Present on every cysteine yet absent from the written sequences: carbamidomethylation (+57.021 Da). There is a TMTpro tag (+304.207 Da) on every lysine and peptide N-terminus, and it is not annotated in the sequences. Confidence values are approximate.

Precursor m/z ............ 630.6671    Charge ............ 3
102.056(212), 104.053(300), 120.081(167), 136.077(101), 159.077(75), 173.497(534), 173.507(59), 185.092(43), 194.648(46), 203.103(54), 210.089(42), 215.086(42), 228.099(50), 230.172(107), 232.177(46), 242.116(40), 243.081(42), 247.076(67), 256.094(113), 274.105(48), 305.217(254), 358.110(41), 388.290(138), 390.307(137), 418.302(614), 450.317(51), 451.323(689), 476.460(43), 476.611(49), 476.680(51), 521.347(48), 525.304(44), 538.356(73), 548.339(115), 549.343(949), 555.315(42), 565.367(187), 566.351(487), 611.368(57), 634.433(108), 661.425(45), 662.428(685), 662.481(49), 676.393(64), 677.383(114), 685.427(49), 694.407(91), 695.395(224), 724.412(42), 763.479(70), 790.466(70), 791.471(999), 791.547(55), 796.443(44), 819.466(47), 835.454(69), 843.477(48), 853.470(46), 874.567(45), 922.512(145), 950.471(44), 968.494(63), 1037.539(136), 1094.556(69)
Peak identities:
m/z 102.056: imm. E
m/z 104.053: imm. M
m/z 159.077: int GT
m/z 247.076: int MD
m/z 256.094: int DGT-H2O
m/z 274.105: int DGT
m/z 305.217: intact tag
m/z 390.307: a1
m/z 418.302: b1
m/z 451.323: y1
m/z 521.347: a2
m/z 548.339: y2-H2O
m/z 549.343: b2
m/z 566.351: y2
m/z 634.433: a3
m/z 662.428: b3
m/z 677.383: y3-H2O
m/z 695.395: y3
m/z 763.479: a4
m/z 791.471: b4
m/z 796.443: y4
m/z 835.454: y5-H2O
m/z 853.470: y5
m/z 922.512: b5
m/z 968.494: y6
m/z 1037.539: b6
m/z 1094.556: b7
Top hit: LMIEMDGTEN[Deamidated]K, strong, 95%
Modifications: deamidation on N10
Formula: C68[13C]14H138N14[15N]4O27S2
Precursor error: +1.2 ppm
Intensity explained: 71%
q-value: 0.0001
Precursor neutral mass: 1888.979 Da

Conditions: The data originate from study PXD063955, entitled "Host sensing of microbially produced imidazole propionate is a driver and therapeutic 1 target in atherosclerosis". Sample from Mus musculus. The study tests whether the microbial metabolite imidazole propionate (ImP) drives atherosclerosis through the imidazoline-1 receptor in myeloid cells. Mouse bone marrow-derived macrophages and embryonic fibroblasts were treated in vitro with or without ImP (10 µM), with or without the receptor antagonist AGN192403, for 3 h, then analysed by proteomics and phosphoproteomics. Enzymatic digestion was performed using trypsin. The fragmentation method was HCD, and the measurements were made on Orbitrap Fusion.